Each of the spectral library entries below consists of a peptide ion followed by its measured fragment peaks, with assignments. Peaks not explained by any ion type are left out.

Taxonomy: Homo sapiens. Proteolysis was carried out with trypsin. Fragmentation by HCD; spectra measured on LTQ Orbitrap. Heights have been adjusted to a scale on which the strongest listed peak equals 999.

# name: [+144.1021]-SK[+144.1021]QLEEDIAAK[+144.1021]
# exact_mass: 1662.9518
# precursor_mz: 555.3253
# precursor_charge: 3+
Ion m/z,Rel. Int.,assignment
145.109,176,cleaved tag
291.215,608,y1
316.702,264,b3 2+
362.252,578,y2
373.244,185,b4 2+
429.255,47,b5-NH3 2+
433.290,919,y3
437.766,567,b5 2+
502.288,315,b6 2+
546.374,292,y4
549.322,50,parent-H2O 3+
549.653,69,parent-NH3 3+
550.793,83,b7-H2O 2+
559.800,999,b7 2+
616.342,103,b8 2+
632.398,92,b3
651.863,59,b9 2+
661.401,154,y5
745.484,47,b4
790.446,75,y6
Certainty: 0.99